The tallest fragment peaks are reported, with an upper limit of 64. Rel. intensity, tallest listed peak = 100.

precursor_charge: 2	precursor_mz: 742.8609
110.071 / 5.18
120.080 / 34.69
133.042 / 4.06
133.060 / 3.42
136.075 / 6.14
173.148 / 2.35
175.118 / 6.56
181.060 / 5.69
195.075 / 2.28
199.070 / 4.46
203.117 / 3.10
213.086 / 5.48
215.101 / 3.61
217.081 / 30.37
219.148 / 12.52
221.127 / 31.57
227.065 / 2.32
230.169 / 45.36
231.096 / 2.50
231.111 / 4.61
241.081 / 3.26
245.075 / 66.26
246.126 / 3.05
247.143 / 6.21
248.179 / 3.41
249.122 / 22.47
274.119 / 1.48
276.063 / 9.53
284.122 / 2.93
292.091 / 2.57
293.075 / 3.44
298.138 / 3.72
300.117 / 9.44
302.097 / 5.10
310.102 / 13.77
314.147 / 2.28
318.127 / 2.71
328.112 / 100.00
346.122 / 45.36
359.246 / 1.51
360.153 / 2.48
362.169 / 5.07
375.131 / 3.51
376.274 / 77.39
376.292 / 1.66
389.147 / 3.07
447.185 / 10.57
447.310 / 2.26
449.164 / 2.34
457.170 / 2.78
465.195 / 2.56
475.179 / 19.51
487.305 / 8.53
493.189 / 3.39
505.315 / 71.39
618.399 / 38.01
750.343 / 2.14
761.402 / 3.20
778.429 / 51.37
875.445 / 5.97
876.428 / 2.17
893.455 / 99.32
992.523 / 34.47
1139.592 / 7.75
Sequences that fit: {"DETFVDC(cam)LEK(tmt)": "confident, 99%"}
PTMs: carbamidomethylation on C7 and a TMT 6/10/11-plex tag on K10
Elemental formula: C61[13C]4H102N13[15N]O23S
Mass error: +0.3 ppm
Share of listed intensity explained: 89%
Bond coverage: 8 of 9
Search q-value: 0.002
Organism: Chlamydomonas reinhardtii
Order taken from the database: D1-E2
Fragment matches: 328.112 = b(3)-H2O+, 893.455 = y(5)+, 376.274 = y(1)+, 505.315 = y(2)+, 245.075 = b(2)+, 778.429 = y(4)+, 230.169 = intact tag, 346.122 = b(3)+, 618.399 = y(3)+, 120.080 = Imm-F, 992.523 = y(6)+, 221.127 = internal TF-CO, 217.081 = a(2)+, 249.122 = internal TF, 475.179 = b(4)-H2O+, 219.148 = internal FV-CO, 276.063 = internal DC(cam), 487.305 = y(2)-H2O+, 1139.592 = y(7)+, 247.143 = internal FV, 875.445 = y(5)-H2O+, 213.086 = internal ET-H2O, 362.169 = internal FVD, 231.111 = internal TF-H2O, 133.042 = Imm-C(cam), 215.101 = internal VD, 375.131 = internal VDC(cam), 493.189 = b(4)+, 761.402 = y(4)-NH3+, 389.147 = internal DC(cam)L, 246.126 = internal C(cam)L-CO, 318.127 = a(3)+, 465.195 = a(4)+, 231.096 = internal ET, 227.065 = b(2)-H2O+, 876.428 = y(5)-NH3+, 359.246 = y(1)-NH3+, 274.119 = internal C(cam)L

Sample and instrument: The specimen is from Chlamydomonas reinhardtii. Recorded for this sample: method: TMT 6-plex, Q Exactive Plus. For digestion, trypsin was used. Dissociation method: HCD.